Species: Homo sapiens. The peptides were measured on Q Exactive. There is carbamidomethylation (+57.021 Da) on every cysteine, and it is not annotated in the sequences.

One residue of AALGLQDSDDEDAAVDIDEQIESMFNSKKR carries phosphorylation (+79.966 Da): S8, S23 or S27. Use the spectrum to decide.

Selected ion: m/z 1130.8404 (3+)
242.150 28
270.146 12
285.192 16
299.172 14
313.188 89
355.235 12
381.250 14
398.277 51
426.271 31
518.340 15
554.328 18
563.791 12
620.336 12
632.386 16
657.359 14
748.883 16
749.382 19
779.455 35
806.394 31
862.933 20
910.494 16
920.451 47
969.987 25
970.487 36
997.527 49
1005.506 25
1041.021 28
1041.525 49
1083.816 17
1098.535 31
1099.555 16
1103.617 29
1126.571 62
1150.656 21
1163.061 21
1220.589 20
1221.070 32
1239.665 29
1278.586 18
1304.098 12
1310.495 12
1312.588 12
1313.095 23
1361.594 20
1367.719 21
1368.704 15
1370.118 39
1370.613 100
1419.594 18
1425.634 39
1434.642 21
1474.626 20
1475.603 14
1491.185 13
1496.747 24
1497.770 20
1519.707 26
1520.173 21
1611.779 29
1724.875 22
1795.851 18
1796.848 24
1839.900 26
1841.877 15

Localized to S8: AALGLQDS[Phospho]DDEDAAVDIDEQIESMFNSKKR. y15^2 at 920.451, y8 at 997.527 and y9 at 1126.571 can be explained by S8 but not by S23. For y15^2 at 920.451, y8 at 997.527 and y9 at 1126.571, S8 gives a match and placement on S27 gives none.

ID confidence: secure, 99%
Fragment annotation: 242.150 = internal LQ, 285.192 = a4, 299.172 = internal GLQ, 313.188 = b4, 355.235 = internal ALGL, 398.277 = a5, 426.271 = b5, 518.340 = y4, 554.328 = b6, 563.791 = y9^2, 620.336 = y10^2, 632.386 = y5, 748.883 = y12^2, 749.382 = y12^2+i, 779.455 = y6, 806.394 = y13^2, 862.933 = y14^2, 910.494 = y7, 920.451 = y15^2, 969.987 = y16^2, 970.487 = y16^2+i, 997.527 = y8, 1005.506 = y17^2, 1041.021 = y18^2, 1041.525 = y18^2+i, 1098.535 = y19^2, 1126.571 = y9, 1163.061 = y20^2, 1220.589 = y21^2, 1239.665 = y10, 1310.495 = b12, 1312.588 = y23-98^2, 1313.095 = y23-98^2+i, 1361.594 = y23^2, 1367.719 = y11, 1368.704 = y11+i, 1370.118 = y24-98^2, 1370.613 = y24-98^2+i, 1474.626 = y25-17^2, 1496.747 = y12, 1497.770 = y12+i, 1611.779 = y13, 1724.875 = y14, 1839.900 = y15